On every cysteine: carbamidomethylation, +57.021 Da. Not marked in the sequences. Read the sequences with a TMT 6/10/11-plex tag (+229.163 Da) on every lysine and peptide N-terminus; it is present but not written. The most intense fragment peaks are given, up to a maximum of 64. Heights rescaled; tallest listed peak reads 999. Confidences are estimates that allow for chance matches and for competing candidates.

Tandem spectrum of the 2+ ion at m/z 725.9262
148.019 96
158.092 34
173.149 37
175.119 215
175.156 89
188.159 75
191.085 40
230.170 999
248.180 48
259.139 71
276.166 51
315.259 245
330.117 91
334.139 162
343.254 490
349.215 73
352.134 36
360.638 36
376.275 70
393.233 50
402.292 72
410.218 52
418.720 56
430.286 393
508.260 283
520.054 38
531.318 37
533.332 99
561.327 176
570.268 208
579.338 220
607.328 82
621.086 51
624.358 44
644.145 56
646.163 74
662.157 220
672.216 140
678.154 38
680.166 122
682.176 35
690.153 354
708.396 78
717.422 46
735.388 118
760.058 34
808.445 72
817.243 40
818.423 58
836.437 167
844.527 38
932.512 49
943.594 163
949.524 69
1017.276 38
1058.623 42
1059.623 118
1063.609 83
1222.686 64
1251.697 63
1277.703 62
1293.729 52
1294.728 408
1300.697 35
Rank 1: YDVQTLLLTR (high)
Calculated mass: 1449.8394 Da
Share of listed intensity explained: 35%
Bonds covered: 8 of 9
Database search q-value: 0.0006
Source protein: Sterile alpha motif domain-containing protein 9-like (Samd9l, Q69Z37)
Residues: 1024-1033
Taxon: Mus musculus
Measured neutral mass: 1449.838 Da
Marked peaks: 158.09 [y1-NH3]; 175.12 [y1]; 230.17 [whole tag]; 259.14 [y2-NH3]; 276.17 [y2]; 393.23 [b1]; 508.26 [b2]; 579.34 [a3]; 607.33 [b3]; 735.39 [b4]; 808.45 [a5]; 818.42 [b5-H2O]; 836.44 [b5]; 844.53 [y7]; 943.59 [y8]; 949.52 [b6]; 1058.62 [y9]

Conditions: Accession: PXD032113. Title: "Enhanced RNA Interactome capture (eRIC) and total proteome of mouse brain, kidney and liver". The sample derives from Mus musculus. Recorded for this sample: strain: C57BL/6J; genotype: wild type. Proteins were subjected to digestion with trypsin. For these measurements the instrument was Orbitrap Fusion Lumos.